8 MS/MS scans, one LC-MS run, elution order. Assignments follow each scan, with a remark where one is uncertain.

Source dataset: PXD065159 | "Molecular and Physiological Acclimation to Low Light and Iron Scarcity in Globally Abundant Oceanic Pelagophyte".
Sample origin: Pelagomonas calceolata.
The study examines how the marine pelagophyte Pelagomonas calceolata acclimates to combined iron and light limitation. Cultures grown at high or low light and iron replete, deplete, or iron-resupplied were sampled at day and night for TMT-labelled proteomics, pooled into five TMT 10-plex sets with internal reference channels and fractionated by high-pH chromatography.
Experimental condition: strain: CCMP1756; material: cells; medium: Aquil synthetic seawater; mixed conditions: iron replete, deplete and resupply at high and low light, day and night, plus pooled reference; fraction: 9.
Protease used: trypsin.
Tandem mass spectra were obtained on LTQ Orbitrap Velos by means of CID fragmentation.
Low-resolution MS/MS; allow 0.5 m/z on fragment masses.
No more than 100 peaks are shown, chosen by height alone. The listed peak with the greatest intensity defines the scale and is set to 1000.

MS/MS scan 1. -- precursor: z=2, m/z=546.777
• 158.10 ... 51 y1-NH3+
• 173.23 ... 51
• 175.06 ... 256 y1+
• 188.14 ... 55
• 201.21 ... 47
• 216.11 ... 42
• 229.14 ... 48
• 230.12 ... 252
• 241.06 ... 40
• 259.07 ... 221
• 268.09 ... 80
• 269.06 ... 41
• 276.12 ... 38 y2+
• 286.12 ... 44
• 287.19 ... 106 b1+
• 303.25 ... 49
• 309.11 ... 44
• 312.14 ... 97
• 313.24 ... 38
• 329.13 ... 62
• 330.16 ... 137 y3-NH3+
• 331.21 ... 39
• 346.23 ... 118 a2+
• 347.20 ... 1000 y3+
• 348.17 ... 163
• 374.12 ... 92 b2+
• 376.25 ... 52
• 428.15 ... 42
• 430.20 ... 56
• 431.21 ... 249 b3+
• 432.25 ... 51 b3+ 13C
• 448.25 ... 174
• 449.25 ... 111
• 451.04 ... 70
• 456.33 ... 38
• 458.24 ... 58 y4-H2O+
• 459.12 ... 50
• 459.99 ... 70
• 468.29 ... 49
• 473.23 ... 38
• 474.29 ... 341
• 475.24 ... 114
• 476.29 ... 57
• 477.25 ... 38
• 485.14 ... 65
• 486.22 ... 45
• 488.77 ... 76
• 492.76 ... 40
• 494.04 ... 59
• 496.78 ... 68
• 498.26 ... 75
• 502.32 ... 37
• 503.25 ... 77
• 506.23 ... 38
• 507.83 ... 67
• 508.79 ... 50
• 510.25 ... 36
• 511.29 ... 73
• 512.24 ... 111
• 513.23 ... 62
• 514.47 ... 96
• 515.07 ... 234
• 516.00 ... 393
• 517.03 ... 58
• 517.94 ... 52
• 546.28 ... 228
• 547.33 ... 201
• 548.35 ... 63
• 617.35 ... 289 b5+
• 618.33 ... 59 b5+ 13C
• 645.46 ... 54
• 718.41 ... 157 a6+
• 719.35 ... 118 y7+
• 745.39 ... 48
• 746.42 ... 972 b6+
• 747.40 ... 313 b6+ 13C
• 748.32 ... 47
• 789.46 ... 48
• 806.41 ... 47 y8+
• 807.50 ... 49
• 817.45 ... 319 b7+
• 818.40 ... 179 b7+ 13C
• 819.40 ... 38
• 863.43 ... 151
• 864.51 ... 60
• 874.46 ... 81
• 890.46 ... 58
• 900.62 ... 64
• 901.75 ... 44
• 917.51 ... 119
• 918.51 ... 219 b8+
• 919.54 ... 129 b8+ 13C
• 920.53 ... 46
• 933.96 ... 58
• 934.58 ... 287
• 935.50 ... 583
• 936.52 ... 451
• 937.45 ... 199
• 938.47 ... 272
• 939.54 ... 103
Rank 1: [+229.1629]-GSGDAEATR (prob. 0.85)

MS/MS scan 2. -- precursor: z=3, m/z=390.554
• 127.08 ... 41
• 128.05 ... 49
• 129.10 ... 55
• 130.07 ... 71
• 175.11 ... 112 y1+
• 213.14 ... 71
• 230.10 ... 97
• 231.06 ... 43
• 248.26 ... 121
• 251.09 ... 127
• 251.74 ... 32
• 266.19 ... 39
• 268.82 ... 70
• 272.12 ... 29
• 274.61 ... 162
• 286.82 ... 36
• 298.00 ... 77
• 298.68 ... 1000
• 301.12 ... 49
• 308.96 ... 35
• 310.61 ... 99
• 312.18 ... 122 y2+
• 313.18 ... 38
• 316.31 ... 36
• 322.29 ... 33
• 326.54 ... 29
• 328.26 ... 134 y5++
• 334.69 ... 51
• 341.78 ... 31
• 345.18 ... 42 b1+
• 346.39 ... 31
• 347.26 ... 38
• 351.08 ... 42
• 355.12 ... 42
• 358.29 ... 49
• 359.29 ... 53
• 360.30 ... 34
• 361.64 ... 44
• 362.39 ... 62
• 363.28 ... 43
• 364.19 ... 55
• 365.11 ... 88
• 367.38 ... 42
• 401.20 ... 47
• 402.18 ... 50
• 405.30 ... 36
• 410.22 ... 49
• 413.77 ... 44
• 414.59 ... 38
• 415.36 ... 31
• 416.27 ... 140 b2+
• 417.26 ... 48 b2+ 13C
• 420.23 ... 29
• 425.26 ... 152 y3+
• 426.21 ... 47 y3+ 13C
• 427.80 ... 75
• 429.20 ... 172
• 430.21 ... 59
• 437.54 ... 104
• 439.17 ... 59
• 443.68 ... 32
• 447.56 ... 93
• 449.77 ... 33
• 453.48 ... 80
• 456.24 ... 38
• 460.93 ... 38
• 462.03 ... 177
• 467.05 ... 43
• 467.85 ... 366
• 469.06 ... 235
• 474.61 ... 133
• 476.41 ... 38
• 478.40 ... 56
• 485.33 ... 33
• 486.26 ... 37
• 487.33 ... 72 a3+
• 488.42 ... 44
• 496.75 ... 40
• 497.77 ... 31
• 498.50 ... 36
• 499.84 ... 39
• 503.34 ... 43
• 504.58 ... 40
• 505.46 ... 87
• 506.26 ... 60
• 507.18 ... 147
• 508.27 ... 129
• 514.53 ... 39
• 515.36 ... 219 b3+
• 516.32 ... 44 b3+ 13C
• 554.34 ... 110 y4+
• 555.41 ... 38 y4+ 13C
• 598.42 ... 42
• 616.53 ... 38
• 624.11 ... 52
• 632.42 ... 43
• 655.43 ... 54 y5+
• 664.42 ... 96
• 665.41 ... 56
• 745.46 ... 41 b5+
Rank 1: [+229.1629]-DAVTEIHR (prob. 0.90)

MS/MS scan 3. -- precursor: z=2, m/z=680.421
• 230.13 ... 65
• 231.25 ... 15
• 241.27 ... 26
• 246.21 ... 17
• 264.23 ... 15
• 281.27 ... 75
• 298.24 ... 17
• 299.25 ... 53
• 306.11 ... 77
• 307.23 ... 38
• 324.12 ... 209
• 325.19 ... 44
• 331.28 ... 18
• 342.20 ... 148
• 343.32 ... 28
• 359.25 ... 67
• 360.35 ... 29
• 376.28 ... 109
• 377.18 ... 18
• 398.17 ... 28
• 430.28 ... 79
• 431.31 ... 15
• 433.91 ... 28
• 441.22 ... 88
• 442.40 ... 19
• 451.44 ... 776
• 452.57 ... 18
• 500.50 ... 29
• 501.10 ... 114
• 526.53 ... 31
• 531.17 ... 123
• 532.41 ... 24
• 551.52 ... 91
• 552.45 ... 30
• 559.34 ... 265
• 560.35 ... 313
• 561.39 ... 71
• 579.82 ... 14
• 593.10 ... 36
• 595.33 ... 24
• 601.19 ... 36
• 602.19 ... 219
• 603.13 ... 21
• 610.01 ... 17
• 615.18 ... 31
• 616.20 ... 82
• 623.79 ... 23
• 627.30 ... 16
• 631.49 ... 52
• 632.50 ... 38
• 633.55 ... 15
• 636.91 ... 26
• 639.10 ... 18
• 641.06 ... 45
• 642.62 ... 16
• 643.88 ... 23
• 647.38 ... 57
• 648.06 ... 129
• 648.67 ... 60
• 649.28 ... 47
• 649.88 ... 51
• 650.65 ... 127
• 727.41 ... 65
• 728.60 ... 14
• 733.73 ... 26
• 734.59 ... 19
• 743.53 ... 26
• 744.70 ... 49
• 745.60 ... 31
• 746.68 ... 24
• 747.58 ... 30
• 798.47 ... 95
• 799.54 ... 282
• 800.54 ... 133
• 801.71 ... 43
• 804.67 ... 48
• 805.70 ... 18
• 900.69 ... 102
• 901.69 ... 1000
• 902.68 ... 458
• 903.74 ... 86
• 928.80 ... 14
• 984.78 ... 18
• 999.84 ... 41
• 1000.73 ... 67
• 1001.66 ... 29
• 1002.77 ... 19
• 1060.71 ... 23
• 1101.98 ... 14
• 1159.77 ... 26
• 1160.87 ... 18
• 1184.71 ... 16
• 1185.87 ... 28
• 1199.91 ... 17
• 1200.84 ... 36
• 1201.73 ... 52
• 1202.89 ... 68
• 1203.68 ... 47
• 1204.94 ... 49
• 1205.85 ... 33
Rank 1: no reliable match

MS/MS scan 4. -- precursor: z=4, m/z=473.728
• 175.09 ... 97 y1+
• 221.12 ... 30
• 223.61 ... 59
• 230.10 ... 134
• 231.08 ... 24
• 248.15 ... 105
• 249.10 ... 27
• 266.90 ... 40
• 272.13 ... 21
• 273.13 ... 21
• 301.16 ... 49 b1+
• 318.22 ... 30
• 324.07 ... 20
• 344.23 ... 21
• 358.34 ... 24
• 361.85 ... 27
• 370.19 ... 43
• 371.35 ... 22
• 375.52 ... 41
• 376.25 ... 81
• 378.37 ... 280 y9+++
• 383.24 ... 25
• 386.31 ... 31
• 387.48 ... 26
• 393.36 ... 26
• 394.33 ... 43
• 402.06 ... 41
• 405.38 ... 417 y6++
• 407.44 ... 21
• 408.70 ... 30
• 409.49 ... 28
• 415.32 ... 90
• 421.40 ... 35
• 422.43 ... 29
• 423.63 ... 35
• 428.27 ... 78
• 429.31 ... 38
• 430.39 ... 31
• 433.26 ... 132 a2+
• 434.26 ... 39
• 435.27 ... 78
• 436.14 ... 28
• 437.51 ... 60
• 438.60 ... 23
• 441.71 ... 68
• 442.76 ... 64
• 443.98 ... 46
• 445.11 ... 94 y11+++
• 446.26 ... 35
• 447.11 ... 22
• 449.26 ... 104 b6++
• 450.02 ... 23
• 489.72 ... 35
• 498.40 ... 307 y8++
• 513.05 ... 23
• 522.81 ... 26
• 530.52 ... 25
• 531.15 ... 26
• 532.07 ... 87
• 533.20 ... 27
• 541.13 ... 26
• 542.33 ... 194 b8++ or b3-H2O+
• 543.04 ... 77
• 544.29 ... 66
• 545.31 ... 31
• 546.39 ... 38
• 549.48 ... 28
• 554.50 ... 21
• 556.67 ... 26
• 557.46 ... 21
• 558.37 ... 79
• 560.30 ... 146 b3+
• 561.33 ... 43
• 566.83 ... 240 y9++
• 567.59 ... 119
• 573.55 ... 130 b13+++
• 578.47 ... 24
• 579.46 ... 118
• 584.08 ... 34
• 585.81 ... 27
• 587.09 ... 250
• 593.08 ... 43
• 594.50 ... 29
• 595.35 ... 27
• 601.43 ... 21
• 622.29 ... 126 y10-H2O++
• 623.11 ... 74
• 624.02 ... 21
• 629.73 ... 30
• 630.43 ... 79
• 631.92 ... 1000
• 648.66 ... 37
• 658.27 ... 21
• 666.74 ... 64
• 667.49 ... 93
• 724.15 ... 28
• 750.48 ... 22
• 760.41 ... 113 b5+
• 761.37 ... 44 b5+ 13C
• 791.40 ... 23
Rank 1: [+229.1629]-AC[+57.0215]VAEHADTFDRDR (prob. 0.90)

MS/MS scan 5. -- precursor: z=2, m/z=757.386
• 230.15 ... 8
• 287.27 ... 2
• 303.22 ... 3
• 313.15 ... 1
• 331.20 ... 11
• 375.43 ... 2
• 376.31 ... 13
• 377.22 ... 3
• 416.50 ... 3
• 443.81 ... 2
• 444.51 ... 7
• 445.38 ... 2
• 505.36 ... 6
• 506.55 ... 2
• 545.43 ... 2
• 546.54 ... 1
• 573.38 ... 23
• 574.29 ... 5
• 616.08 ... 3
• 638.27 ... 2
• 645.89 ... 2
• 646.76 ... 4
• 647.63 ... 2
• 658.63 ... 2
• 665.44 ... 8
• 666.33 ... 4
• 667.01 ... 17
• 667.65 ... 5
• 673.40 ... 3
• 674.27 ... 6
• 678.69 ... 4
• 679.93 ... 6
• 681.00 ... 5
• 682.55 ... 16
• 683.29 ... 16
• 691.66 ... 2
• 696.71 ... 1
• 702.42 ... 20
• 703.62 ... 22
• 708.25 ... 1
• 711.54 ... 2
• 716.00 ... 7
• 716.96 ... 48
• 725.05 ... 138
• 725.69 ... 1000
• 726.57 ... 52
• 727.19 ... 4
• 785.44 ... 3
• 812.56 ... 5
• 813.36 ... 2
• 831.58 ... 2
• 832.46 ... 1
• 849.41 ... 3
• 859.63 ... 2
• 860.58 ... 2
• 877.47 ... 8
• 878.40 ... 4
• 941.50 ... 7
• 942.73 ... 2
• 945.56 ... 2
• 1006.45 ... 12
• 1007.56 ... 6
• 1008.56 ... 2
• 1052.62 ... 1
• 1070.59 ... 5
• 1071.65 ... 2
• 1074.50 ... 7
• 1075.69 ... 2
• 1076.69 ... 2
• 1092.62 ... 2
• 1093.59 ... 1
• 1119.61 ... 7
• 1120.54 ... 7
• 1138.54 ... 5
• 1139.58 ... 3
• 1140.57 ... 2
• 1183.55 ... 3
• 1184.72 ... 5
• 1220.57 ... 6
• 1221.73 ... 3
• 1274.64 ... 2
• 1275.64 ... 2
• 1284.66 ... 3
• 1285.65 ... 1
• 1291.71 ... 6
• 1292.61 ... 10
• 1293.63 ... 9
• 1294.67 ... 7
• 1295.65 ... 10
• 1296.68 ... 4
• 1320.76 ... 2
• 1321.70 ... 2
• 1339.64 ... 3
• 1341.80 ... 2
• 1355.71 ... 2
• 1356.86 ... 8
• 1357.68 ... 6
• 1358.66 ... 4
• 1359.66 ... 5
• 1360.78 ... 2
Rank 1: no peptide assigned

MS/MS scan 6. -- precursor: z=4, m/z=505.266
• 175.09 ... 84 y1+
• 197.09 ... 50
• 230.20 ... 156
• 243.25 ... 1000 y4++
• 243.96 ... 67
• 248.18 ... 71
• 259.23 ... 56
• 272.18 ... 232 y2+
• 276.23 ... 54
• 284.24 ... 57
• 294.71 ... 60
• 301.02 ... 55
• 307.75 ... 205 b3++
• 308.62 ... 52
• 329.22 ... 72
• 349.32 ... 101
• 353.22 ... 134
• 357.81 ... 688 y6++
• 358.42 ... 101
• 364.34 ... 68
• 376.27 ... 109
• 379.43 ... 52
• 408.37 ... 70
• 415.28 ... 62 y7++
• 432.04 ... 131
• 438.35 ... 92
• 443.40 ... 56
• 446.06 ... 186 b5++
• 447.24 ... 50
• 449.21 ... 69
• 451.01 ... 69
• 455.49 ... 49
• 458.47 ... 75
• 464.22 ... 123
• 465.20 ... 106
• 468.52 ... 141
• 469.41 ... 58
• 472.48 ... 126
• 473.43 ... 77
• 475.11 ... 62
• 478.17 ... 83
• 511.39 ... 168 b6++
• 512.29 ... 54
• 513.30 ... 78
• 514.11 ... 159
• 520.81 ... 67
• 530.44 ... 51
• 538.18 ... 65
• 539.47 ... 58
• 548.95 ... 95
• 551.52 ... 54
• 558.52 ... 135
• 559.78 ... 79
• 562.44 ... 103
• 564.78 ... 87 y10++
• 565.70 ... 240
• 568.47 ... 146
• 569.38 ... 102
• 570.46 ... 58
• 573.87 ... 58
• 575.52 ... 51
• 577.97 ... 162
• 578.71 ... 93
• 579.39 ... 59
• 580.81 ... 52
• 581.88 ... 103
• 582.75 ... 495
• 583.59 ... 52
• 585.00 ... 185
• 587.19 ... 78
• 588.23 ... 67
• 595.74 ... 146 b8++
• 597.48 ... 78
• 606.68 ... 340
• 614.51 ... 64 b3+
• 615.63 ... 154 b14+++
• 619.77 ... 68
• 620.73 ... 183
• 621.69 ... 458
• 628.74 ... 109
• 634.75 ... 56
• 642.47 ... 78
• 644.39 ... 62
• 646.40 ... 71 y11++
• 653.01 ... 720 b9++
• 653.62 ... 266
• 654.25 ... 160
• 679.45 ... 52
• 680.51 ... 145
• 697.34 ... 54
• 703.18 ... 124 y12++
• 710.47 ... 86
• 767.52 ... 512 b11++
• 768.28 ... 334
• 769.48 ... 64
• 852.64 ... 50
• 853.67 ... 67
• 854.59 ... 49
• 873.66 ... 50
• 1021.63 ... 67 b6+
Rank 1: [+229.1629]-IRDIYMPADNDGRPR (prob. 0.95)

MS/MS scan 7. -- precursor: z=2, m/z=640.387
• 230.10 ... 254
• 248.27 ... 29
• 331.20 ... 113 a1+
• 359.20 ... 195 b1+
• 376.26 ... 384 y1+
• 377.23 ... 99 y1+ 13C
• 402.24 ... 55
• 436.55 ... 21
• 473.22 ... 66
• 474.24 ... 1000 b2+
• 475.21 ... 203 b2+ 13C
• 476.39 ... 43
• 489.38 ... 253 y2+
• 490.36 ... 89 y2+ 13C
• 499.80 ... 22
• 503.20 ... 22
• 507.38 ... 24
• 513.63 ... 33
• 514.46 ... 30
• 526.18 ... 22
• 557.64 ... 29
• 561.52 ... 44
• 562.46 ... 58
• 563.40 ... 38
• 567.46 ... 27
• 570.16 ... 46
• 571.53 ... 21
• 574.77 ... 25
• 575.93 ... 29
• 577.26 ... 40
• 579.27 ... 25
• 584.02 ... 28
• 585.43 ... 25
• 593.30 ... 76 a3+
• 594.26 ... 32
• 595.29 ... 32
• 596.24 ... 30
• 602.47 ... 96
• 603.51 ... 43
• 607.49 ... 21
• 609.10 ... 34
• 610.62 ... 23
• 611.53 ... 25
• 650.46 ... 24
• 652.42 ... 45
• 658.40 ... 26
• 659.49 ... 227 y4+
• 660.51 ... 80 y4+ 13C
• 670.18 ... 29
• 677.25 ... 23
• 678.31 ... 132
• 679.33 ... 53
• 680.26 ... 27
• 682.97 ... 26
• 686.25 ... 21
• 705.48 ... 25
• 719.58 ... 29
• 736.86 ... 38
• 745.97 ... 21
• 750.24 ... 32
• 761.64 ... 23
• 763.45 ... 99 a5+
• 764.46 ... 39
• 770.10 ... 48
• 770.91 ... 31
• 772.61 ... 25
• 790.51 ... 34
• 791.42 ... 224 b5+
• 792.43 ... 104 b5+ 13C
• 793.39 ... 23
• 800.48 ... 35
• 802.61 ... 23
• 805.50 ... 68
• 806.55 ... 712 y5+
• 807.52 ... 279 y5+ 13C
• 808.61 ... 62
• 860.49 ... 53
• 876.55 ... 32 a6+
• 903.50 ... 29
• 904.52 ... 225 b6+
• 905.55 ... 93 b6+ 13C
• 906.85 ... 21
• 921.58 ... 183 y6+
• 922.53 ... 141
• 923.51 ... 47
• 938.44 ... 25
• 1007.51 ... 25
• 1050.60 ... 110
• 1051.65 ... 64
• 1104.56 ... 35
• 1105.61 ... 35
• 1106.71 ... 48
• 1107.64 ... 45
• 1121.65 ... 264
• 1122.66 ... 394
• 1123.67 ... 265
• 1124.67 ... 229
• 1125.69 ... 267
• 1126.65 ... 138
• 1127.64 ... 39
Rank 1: [+229.1629]-EDFVALK[+229.1629] (prob. 0.40)

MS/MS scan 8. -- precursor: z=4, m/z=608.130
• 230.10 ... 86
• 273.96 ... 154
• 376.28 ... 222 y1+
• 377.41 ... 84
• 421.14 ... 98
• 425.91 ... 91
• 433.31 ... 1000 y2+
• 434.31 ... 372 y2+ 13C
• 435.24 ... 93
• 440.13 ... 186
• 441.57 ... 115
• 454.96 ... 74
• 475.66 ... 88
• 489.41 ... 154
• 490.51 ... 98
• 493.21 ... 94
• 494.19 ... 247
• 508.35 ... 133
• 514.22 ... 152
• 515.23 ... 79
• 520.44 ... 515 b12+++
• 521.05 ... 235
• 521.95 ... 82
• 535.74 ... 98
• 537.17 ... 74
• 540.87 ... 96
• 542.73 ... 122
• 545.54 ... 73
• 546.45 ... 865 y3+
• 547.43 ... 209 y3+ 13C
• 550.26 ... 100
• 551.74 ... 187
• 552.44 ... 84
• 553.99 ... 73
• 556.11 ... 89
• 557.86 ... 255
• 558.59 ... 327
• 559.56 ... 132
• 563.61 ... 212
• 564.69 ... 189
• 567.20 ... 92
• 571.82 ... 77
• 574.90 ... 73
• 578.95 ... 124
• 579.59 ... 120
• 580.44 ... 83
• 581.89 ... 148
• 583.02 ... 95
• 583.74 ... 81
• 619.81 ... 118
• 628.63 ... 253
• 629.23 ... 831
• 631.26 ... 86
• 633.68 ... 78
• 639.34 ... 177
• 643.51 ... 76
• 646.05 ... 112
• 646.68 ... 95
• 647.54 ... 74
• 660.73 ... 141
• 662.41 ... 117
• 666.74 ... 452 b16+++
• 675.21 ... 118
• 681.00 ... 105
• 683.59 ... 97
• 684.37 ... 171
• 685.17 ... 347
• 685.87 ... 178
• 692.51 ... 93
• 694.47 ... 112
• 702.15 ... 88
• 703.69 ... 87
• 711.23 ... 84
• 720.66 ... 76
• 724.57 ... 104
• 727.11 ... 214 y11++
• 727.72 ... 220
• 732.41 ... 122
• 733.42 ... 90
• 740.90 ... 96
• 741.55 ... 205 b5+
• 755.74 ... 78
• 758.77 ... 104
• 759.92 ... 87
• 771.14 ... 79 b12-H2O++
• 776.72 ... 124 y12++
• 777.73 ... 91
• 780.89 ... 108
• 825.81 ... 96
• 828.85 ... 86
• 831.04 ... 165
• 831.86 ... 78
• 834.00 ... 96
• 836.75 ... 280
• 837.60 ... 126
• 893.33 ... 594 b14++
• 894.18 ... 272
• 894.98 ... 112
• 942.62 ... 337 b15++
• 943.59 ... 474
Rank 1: [+229.1629]-LLAVDHVNVRPDILVLGK[+229.1629] (prob. 0.80)